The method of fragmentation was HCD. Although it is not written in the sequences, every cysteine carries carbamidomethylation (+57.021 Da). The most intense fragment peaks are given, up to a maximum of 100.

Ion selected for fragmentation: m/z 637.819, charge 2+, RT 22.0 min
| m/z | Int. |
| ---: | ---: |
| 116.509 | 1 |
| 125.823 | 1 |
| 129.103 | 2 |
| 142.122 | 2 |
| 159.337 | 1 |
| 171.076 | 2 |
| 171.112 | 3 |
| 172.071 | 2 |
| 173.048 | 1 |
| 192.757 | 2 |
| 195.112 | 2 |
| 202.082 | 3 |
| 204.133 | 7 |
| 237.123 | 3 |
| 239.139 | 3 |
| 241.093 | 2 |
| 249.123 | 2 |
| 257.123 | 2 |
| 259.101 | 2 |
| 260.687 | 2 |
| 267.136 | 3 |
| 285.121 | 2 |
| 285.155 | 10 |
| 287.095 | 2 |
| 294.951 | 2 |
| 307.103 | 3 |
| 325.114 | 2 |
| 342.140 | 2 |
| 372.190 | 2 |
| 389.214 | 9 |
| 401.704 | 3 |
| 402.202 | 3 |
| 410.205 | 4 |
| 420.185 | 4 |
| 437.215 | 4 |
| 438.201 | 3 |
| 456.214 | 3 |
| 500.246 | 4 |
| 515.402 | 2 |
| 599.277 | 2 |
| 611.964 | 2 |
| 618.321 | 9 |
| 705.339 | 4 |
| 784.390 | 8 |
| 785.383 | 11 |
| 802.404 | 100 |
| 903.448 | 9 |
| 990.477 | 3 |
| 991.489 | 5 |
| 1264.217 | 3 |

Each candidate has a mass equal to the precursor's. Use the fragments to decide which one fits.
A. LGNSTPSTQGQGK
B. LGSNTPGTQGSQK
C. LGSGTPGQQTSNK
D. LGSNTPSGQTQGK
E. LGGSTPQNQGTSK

The answer is A. The b and y ion matches total 11 for A, 6 for B, 2 for C, 8 for D and 1 for E.

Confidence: 99%
Peak labels:
y8 802.404
y8-NH3 785.383
b3 285.155
y6 618.321
y4 389.214
y9 903.448
y8-H2O 784.390
y2 204.133
y7 705.339
y5-NH3 500.246
b2 171.112
b5-NH3 456.214
y10 990.477
internal-NS 202.082
y8(2+) 401.704
b4 372.190
internal-PSTQGQ 599.277
y1-H2O 129.103
internal-GNS 259.101
internal-GNS-H2O 241.093
internal-GN 172.071